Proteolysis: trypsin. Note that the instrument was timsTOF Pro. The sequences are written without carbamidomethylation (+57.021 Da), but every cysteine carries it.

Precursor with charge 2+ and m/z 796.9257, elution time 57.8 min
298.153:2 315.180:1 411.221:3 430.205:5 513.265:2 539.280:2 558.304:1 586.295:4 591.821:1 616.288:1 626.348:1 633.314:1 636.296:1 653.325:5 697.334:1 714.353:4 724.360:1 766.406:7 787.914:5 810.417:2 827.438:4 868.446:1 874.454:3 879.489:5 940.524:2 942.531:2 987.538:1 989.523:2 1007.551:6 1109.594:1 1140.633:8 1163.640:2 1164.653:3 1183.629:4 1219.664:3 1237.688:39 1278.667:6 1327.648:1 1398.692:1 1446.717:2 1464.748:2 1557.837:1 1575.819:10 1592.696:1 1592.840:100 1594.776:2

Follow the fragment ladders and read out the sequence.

The 2+ precursor ion, m/z 796.9257, has neutral mass 1591.837 Da.

y fragments, read from the C-terminus, starting with one water and one proton (19.018):
y 411.221: +392.203 = a gap, not read here
y 539.280: +128.059 = Q
y 653.325: +114.045 = N
y 766.406: +113.081 = L/I
y 879.489: +113.083 = L/I
y 1007.551: +128.062 = Q
y 1163.640: +156.089 = perhaps R, or G + V (order unknown)
y 1278.667: +115.027 = D
y 1464.748: +186.081 = W
Difference between MH+ and the last y ion: 128.10 = K

b series, reading in from the N-terminus, initial value a proton (1.007):
b2 315.180: +314.173 = perhaps K + W (order unknown)
b3 430.205: +115.025 = D
b 586.295: +156.090 = perhaps R, or G + V (order unknown)
b 714.353: +128.058 = Q
b 827.438: +113.085 = L/I
b 940.524: +113.086 = L/I
b 1446.717: +506.193 = a gap, not read here
Step from the final b ion to the whole peptide (MH+ - H2O): 128.12 = K

Across the two ladders, b 1446.717 to the complement of y 411.221: 264.09 = a gap, not read here

The steps fix KWD<156.090>QLLNQ<264.09>K, where a mass stands for residues that they leave open. L stands for leucine or isoleucine, which have the same mass.

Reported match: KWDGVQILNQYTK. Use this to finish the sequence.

156.090: GV, 156.090 by calculation
264.09: YT, 264.111 by calculation
Total: 1591.836 Da calculated, 1591.837 Da from the precursor.

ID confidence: near certain, 99%
Marked peaks:
298.153,b2-NH3
315.180,b2
411.221,y3
430.205,b3
539.280,y4
558.304,a5
586.295,b5
591.821,b10++
636.296,y5-NH3
653.325,y5
697.334,b6-NH3
714.353,b6
724.360,y12-NH3++
766.406,y6
787.914,precursor-H2O++
810.417,b7-NH3
827.438,b7
879.489,y7
940.524,b8
989.523,y8-H2O
1007.551,y8
1163.640,y10
1278.667,y11
1446.717,b12
1464.748,y12
1592.840,precursor